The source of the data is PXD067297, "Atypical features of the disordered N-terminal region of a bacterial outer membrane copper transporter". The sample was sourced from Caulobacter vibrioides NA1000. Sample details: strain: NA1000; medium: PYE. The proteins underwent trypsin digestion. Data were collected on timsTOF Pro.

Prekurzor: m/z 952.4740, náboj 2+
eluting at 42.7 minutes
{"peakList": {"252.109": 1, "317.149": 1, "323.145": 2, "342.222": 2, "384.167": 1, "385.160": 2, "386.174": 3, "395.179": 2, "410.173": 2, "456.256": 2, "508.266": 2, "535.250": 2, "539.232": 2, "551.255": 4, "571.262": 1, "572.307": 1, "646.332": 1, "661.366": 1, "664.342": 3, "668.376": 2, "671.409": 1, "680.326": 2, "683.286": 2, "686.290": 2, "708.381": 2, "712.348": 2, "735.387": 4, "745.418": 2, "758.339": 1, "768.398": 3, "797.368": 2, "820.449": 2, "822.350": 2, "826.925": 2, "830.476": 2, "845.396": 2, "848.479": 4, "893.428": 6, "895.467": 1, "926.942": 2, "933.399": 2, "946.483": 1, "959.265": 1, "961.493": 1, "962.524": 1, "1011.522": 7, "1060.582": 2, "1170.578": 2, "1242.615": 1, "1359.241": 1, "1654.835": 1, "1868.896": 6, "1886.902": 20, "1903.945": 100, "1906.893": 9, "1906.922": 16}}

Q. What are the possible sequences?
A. NHAIDLALYPLGSC[+57.0215]TMK
Certainty: confident
Close rivals: -

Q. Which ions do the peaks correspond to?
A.
539.23,y4
683.29,y6 +GS
893.43,y8 +PL
826.93,y15(2+)
895.47,y16(2+) +H
252.11,b2 +NH
323.15,b3 +A
551.26,b5 +ID
664.34,b6 +L
735.39,b7 +A
848.48,b8 +L
1011.52,b9 +Y
646.33,b6-H2O
1903.95,prec